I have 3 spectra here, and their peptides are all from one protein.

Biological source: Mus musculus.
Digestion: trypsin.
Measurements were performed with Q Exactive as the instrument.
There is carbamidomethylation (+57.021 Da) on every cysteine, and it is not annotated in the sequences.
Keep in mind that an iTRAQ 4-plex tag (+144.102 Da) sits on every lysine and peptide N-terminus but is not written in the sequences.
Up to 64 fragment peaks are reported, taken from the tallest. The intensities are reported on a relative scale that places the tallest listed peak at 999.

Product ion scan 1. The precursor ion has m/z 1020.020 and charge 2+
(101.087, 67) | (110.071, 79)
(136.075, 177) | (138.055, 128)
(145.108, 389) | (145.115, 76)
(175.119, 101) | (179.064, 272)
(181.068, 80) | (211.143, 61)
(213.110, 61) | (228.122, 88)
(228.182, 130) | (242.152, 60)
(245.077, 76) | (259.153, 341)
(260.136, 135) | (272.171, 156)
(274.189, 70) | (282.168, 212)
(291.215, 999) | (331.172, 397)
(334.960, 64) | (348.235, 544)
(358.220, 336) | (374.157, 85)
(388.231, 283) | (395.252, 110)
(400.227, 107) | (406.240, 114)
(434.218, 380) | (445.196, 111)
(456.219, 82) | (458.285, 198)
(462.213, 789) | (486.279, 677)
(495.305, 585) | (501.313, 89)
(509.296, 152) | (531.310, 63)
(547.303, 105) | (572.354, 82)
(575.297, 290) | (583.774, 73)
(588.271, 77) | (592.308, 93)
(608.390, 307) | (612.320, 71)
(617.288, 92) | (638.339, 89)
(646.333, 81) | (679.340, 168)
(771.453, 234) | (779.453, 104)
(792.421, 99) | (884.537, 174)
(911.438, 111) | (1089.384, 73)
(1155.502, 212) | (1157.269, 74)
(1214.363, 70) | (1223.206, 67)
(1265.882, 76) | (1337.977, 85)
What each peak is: y1+ 291.215; y2+ 348.235; y3+ 495.305; y4+ 608.390; y5+ 771.453; y6+ 884.537; b1+ 282.168; b2+ 395.252; b3+ 509.296; b4+ 638.339; b7+ 911.438; b7++ 456.219; b9+ 1155.502; y1-NH3+ 274.189; H immonium 110.071; Y immonium 136.075; tag ion 145.108
Best candidate: HLNEGTDEDIYLFGK
Estimated confidence: high

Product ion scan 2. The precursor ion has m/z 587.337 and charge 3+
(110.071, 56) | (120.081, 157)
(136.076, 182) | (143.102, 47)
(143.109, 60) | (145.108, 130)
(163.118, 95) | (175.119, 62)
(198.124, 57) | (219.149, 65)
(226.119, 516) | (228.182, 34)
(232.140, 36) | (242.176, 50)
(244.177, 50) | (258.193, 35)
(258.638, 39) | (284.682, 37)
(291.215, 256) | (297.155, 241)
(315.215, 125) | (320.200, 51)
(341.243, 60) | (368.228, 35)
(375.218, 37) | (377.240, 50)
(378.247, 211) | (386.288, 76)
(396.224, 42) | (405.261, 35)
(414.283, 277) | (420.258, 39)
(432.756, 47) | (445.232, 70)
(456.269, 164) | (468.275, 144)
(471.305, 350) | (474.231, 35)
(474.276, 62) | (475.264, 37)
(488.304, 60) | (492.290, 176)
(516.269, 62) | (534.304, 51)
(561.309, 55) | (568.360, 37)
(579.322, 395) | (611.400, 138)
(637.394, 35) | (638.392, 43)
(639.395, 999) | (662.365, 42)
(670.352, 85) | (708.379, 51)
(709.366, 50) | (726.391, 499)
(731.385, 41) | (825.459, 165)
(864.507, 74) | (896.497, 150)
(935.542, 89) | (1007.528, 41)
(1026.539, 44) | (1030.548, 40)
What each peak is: y1+ 291.215; y2+ 378.247; y3+ 492.290; y4+ 579.322; y5+ 726.391; y6+ 825.459; y7+ 896.497; y9++ 561.309; b1+ 244.177; b2+ 315.215; b3+ 414.283; b4+ 471.305; b5+ 568.360; b6+ 639.395; b8+ 864.507; b9+ 935.542; y3-H2O+ 474.276; y3-NH3+ 475.264; y5-H2O+ 708.379; y5-NH3+ 709.366; y8-NH3+ 1007.528; a3+ 386.288; a6+ 611.400; internal-PQ-CO 198.124; internal-PQ 226.119; internal-APQ 297.155; internal-PQAV 396.224; F immonium 120.081; tag ion 145.108
Best candidate: VAVGPAPQAVFSNSK
Estimated confidence: high

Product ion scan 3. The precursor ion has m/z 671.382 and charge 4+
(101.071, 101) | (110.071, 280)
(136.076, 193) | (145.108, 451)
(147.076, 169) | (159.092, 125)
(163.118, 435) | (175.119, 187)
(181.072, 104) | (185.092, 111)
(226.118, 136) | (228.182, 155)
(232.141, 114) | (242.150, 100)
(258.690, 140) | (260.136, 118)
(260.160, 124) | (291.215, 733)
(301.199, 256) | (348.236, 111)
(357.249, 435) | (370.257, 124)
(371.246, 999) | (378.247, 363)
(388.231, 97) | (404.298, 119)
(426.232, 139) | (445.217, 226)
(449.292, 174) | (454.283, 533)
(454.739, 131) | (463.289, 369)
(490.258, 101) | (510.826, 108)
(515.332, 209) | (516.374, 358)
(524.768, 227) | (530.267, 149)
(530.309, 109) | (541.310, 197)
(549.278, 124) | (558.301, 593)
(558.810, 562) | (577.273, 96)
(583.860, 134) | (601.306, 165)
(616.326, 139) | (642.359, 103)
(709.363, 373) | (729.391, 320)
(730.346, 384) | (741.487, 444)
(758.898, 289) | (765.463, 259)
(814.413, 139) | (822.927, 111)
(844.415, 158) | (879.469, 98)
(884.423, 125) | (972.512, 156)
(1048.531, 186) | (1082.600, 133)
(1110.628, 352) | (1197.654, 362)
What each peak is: y1+ 291.215; y2+ 378.247; y3+ 541.310; y4+ 642.359; y5+ 729.391; y6+ 844.415; y7++ 558.810; y8++ 616.326; y9++ 709.363; y10++ 758.898; y11++ 822.927; y12++ 879.469; b2+ 516.374; b2++ 258.690; b4+ 741.487; b4++ 371.246; b6++ 463.289; b8++ 583.860; y11-NH3++ 814.413; b6-H2O++ 454.283; b7-H2O++ 510.826; internal-PS 185.092; internal-PQ 226.118; internal-LQ 242.150; internal-KP 370.257; internal-DK 388.231; internal-QPSL 426.232; Q immonium 101.071; Y immonium 136.076; W immonium 159.092; tag ion 145.108
Best candidate: VKPQPSLQVWDKDSTYSK
Estimated confidence: high

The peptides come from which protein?
Beta-galactoside alpha-2,6-sialyltransferase 1 (St6gal1, Q64685).

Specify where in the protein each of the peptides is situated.
VAVGPAPQAVFSNSK (51-65), VKPQPSLQVWDKDSTYSK (84-101), HLNEGTDEDIYLFGK (378-392).

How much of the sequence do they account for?
They cover 12% of the protein, 48 of its 403 residues.